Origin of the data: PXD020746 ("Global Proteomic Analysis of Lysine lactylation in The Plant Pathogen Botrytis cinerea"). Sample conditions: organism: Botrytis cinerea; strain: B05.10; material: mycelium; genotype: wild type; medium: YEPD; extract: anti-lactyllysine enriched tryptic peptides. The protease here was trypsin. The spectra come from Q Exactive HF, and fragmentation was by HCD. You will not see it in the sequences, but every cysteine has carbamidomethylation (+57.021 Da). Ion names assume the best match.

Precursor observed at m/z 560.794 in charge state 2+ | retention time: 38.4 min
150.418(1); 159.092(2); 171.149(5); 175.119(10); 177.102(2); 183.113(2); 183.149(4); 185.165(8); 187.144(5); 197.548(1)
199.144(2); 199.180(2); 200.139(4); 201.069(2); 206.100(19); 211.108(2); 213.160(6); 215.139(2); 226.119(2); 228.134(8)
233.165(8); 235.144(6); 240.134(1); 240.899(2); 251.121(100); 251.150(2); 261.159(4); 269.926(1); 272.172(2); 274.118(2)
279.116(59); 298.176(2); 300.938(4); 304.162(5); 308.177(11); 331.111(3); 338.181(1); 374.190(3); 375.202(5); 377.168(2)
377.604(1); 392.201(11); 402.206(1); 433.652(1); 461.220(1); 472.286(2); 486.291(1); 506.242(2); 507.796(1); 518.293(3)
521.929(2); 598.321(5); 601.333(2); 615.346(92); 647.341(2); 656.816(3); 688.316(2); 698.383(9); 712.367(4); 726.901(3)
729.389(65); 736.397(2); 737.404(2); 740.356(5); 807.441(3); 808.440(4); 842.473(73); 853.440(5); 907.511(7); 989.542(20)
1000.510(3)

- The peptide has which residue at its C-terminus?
  Arginine, written R.

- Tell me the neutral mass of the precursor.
  Neutral mass: 1119.573 Da; formula: (m/z − 1.00728) × 2.

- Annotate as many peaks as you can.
  * 175.119 = y1+
* 200.139 = int. LN-CO
* 228.134 = int. LN
* 233.165 = int. FL-CO
* 251.121 = a2+
* 261.159 = int. FL
* 279.116 = b2+
* 304.162 = y2+
* 308.177 = y4++
* 374.190 = b3-H2O+
* 375.202 = int. FLN
* 392.201 = b3+
* 506.242 = b4+
* 518.293 = y3+
* 598.321 = y4-NH3+
* 615.346 = y4+
* 712.367 = y5-NH3+
* 729.389 = y5+
* 842.473 = y6+
* 989.542 = y7+

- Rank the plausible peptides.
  {"MFLNPK(+86.04)ER": "highly likely"}

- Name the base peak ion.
  The peak at m/z 251.121 is the ion a2+, which here means the first 2 residues (MF), charge 1+, minus CO.

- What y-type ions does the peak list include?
  y1, y2, y3, y4, y5, y6 and y7.

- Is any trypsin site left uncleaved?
  No site was missed.